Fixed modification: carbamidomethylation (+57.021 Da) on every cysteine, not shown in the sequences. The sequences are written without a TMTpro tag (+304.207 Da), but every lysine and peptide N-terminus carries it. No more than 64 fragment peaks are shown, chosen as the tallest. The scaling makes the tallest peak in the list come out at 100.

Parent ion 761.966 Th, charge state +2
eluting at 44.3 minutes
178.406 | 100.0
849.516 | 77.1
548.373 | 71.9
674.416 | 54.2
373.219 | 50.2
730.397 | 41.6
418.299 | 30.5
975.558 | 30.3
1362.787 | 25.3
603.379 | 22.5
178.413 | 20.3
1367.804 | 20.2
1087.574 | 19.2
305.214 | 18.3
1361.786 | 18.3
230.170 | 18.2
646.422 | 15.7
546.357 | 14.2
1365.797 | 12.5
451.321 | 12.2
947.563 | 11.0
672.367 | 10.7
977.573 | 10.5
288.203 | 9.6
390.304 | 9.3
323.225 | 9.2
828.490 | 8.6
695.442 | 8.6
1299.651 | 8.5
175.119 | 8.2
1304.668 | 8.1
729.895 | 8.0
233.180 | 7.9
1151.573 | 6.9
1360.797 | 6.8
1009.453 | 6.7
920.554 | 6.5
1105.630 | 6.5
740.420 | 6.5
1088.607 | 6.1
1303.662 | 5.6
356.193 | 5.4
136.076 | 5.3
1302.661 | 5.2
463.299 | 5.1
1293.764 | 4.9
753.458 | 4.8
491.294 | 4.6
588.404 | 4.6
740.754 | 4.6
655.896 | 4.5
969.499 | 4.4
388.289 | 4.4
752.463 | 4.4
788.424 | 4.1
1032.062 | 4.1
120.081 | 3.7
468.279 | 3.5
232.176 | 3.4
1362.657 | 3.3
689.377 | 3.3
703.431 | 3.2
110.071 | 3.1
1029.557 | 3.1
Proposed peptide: LQGAPGFPK
Confidence: 0.99
Other possibilities: nothing close
Mods: only the fixed ones | Monoisotopic mass: 1521.9164 Da | Explained intensity: 45% | Backbone bonds with an ion: 8 of 8 | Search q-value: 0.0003 | Species: Homo sapiens | Peptide ends: one end was not made by the enzyme | Order not fixed by the main ion series: none
Ion assignments: 849.516 -> y5 | 548.373 -> y2 | 674.416 -> b4 | 418.299 -> b1 | 975.558 -> b7 | 603.379 -> b3 | 305.214 -> whole tag | 646.422 -> a4 | 546.357 -> b2 | 451.321 -> y1 | 947.563 -> a7 | 977.573 -> y7 | 390.304 -> a1 | 828.490 -> b6 | 695.442 -> y3 | 920.554 -> y6 | 1105.630 -> y8 | 1088.607 -> y8-17 | 753.458 -> precursor-17^2 | 752.463 -> y4 | 120.081 -> immonium F

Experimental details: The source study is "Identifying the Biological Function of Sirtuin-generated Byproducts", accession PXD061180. The biological source of the sample is Homo sapiens. Conditions of this sample: strain: HCT116; material: cell lysate; extract: soluble fraction after 48-58 °C heat gradient; multiplexed treatments: water control, O-acetyl-ADP-ribose, ADP-ribose, nicotinamide, NAD, AMP (1 mM each). Enzyme: trypsin. For these measurements the instrument was Orbitrap Fusion Lumos and fragmentation was done by HCD.